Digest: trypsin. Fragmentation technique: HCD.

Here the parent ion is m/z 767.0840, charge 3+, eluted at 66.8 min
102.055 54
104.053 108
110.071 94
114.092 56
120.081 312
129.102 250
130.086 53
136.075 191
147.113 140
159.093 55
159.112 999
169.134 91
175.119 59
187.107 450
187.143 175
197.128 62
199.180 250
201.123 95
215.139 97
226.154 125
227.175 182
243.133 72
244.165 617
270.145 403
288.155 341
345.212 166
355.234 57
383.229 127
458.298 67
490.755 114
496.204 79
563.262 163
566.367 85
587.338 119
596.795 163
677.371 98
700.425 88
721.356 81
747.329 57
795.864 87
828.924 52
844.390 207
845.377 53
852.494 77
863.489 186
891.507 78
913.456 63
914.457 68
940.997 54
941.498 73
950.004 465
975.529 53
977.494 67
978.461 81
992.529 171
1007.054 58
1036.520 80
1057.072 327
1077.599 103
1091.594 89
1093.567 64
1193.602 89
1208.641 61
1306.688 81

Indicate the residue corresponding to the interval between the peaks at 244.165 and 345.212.
The residue matching the gap of 101.047 is threonine (T), residue mass 101.048.

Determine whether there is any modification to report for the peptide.
Nope.

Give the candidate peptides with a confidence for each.
SVTIPRPTPQMVEYIELTPK
Reliability: high, 99%

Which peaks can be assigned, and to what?
147.11 y1, 244.17 y2, 345.21 y3, 458.30 y4, 587.34 y5, 700.43 y6, 863.49 y7, 992.53 y8, 1091.59 y9, 950.00 y16^2+, 1057.07 y18^2+, 187.11 b2, 288.16 b3, 852.49 b8, 1077.60 b10, 1208.64 b11, 129.10 y1-H2O, 130.09 y1-NH3, 226.15 y2-H2O, 941.00 y16-H2O^2+, 941.50 y16-NH3^2+, 270.15 b3-H2O, 383.23 b4-H2O, 159.11 a2, 187.14 int TI-CO, 197.13 int TI-H2O, 201.12 int VT, 215.14 int TI, 243.13 int IE, 677.37 int PRPTPQ, 102.06 immonium E, 104.05 immonium M, 136.08 immonium Y

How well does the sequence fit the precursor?
The calculated m/z comes out at 767.0837, for an error of +0.4 ppm.

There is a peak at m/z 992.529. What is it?
m/z 992.529 is labelled y8, which refers to the last 8 residues (EYIELTPK), charge 1+.

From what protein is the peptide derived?
Spermatogenesis-associated protein 31H1 (SPATA31H1, Q68DN1), residues 526 to 545.

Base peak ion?
The signal at m/z 159.112 is annotated a2: the first 2 residues (SV), charge 1+, minus CO.